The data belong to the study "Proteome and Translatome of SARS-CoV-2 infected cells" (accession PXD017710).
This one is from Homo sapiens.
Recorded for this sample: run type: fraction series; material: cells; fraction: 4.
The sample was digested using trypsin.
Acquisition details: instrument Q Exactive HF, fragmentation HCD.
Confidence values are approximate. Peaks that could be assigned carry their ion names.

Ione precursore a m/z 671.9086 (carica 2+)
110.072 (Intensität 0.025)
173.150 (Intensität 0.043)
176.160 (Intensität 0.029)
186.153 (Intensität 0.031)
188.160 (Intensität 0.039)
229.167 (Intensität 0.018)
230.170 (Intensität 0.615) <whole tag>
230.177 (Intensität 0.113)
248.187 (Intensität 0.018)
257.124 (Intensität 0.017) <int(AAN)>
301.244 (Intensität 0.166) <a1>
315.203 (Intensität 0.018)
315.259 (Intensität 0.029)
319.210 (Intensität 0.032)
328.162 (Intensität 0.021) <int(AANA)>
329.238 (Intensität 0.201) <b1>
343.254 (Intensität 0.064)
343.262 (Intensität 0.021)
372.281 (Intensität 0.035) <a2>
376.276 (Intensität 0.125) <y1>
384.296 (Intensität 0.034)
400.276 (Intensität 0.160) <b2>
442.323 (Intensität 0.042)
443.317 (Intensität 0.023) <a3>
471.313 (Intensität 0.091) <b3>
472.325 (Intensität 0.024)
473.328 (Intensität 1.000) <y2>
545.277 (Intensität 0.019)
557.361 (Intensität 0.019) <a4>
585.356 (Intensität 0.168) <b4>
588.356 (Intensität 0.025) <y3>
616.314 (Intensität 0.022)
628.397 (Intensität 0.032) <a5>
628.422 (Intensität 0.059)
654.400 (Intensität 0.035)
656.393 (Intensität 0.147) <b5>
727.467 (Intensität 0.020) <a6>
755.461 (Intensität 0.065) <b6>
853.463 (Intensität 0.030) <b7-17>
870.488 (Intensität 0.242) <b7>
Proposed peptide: [TMT6plex]-VAANAVDPK[TMT6plex]
Confidence in the match: 99%
Formula: C54[13C]8H105N13[15N]2O17
Theoretical neutral mass: 1341.8022 Da
Share of listed intensity explained: 82%
Backbone bonds with an ion: 8 of 8
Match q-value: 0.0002
Species: Homo sapiens
Order not shown by the fragments: none